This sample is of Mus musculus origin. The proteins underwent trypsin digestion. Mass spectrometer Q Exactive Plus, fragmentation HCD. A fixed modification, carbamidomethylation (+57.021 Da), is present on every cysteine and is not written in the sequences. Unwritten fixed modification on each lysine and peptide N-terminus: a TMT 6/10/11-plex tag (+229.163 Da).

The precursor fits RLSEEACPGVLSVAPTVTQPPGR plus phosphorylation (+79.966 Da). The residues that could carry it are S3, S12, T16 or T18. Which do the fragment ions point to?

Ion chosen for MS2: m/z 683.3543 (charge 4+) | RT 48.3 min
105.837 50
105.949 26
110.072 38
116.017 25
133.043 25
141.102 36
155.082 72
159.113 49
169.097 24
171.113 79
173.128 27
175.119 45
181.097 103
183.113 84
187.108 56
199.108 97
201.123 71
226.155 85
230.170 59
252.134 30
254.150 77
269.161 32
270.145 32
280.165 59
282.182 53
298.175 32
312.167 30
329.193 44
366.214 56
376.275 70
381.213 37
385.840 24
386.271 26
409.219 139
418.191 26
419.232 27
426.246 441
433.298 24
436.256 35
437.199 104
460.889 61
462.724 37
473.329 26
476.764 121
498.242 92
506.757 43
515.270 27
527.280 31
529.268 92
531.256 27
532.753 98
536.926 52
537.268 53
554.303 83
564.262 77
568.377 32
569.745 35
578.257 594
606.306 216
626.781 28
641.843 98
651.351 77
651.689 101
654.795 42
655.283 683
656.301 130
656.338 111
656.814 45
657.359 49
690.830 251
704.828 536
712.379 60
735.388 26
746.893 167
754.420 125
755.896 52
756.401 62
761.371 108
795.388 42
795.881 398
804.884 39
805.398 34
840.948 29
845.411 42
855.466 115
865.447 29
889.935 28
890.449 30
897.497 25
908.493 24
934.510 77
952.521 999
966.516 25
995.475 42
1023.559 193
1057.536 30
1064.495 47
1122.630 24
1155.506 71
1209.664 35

On the basis of b7^2 at 578.257, b10^2 at 704.828 and b11^2 at 761.371, the site that fits is S3, not S12. The ion evidence from b7^2 at 578.257, b10^2 at 704.828 and y9 at 952.521 matches a modified S3 and not a modification on T16. b7^2 at 578.257, b10^2 at 704.828 and y9 at 952.521 will fit S3 but will not fit T18. The location is S3: RLS(+79.97)EEACPGVLSVAPTVTQPPGR.

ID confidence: near certain
Peak annotations: 952.521 = y9; 578.257 = b7^2; 704.828 = b10^2; 426.246 = y4; 795.881 = b12-H2O^2; 606.306 = b9-H3PO4^2; 1023.559 = y10; 409.219 = y4-NH3; 754.420 = y7; 476.764 = y9^2; 855.466 = y8; 761.371 = b11^2; 181.097 = int PT-H2O; 199.108 = int PT; 529.268 = b7-H3PO4^2; 498.242 = b6^2; 183.113 = int LS-H2O; 554.303 = y5; 171.113 = int VA; 254.150 = int PGV; 934.510 = y9-H2O; 155.082 = int PG; 1155.506 = b7; 201.123 = int LS; 756.401 = b12-H3PO4^2 iso1; 712.379 = b11-H3PO4^2; 280.165 = int PTV-H2O; 230.170 = intact tag; 187.108 = int SV; 755.896 = b12-H3PO4^2; 159.113 = int SV-CO; 175.119 = y1; 329.193 = y3; 795.388 = b4; 995.475 = b6; 845.411 = b13-H2O^2; 804.884 = b12^2; 462.724 = b5^2; 141.102 = int AP-CO; 1209.664 = y12; 569.745 = b7-NH3^2; 568.377 = b3-H3PO4; 270.145 = int APT; 298.175 = int PTV; 527.280 = int PTVTQ; 312.167 = y3-NH3; 1057.536 = b7-H3PO4; 252.134 = int PPG; 840.948 = b14-H3PO4^2; 626.781 = b8^2; 889.935 = b14^2; 419.232 = y8-H2O^2; 173.128 = int LS-CO; 386.271 = b1; 897.497 = b6-H3PO4; 133.043 = Imm-C(cam); 169.097 = int AP; 1122.630 = y11